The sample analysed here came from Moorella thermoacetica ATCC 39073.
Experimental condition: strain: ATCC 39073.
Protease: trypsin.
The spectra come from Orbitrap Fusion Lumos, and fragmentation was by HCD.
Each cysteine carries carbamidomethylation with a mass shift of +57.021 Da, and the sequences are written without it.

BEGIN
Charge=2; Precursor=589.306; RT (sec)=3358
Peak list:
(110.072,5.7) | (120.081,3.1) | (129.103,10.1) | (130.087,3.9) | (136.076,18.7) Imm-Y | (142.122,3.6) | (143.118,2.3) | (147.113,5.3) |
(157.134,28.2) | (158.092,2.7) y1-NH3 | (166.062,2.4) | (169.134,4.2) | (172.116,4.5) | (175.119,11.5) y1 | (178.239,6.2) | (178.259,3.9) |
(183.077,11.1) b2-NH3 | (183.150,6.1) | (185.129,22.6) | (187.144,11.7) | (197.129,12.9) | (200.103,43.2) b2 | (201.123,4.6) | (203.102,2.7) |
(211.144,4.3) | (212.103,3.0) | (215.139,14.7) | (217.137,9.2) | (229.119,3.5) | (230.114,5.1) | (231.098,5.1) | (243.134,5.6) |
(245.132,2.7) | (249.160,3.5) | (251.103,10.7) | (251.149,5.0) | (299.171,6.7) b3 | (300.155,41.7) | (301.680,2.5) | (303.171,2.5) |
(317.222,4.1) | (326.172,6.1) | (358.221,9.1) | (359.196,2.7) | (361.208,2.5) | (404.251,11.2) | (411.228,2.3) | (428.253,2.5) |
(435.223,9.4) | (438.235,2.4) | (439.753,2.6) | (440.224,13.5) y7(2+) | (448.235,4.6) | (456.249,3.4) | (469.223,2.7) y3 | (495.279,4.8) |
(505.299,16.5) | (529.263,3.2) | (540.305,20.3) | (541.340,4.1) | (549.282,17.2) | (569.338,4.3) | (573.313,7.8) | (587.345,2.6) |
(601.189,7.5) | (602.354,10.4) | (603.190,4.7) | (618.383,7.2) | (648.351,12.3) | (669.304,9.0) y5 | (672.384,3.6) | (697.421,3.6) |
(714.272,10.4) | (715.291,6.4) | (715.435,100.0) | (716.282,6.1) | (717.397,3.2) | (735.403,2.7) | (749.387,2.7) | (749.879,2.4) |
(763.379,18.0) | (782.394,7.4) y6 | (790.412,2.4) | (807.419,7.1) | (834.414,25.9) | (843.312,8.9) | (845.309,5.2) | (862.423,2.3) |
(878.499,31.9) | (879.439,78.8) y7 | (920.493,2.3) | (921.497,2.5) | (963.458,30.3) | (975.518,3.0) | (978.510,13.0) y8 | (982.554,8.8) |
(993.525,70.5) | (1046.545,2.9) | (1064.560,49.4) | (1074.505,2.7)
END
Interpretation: AQVPLAEMYR
Estimated probability: 0.99
Share of listed intensity explained: 20%
Bond coverage: 6 of 9
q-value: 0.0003
Likely interfering peptide: IADYPLTSGLK (2+, m/z 589.33): 147.11 = y1 | 185.13 = b2 | 300.16 = b3 | 404.25 = y4 | 505.30 = y5 | 618.38 = y6 | 715.44 = y7 | 878.50 = y8 | 993.53 = y9 | 1064.56 = y10